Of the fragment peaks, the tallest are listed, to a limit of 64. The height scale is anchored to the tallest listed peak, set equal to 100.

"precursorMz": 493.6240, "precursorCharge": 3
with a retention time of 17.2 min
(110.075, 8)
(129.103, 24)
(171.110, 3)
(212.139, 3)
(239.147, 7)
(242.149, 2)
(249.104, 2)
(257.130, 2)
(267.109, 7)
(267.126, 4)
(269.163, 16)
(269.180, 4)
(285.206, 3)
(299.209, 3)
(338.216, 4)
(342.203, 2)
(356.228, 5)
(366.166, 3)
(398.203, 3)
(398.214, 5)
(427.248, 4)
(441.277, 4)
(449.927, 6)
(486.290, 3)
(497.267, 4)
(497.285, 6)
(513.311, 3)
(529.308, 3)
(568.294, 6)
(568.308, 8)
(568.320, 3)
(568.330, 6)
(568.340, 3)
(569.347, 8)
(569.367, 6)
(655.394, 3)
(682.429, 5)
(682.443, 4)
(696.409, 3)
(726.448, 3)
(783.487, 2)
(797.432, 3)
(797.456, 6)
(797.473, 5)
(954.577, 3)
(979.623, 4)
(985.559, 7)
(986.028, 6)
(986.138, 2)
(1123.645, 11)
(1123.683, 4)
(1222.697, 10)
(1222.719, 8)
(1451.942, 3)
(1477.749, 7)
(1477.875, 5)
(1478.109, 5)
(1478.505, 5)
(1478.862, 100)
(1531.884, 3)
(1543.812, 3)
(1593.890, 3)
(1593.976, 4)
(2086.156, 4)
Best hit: GAKVAAALTKAVEHL
Reliability: firm, 99%
Modified residues: none; Formula: C66H115N19O19; Calculated mass: 1477.8617 Da; Precursor error: -7.8 ppm; Bonds covered: 9 of 14; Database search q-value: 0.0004; Protein match: Hemoglobin subunit alpha (HBA, P01966); Position in protein: 60-74; Species: Bos taurus; Order taken from the database: G1-K3, H14-L15
Annotated peaks: {"b3-H2O+": 239.147, "int VAA": 242.149, "y2+": 269.163, "int AKV": 299.209, "b4-H2O+": 338.216, "b4+": 356.228, "y3+": 398.203, "y4+": 497.267, "y5+": 568.308, "b7+": 569.347, "b8+": 682.429, "y6+": 696.409, "b9+": 783.487, "y7+": 797.456, "y11+": 1123.645, "y12+": 1222.719}

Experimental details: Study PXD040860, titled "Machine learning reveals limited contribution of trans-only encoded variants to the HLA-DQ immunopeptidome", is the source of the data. The sample under study is from Homo sapiens. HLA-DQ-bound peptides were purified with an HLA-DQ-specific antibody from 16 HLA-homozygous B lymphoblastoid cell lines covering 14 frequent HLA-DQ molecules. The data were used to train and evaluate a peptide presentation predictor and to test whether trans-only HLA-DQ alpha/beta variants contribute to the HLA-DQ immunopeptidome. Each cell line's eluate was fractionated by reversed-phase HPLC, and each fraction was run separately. Conditions of this sample: run type: fraction series; strain: IHW09090; material: HLA-homozygous B lymphoblastoid cells; medium: RPMI with 15% fetal bovine serum and sodium pyruvate; extract: HLA-DQ-bound peptides (SPVL3 antibody affinity eluate); fraction: RP-HPLC fraction 23. The peptides under study were measured in the absence of a protease digestion step. Measured on TripleTOF 5600.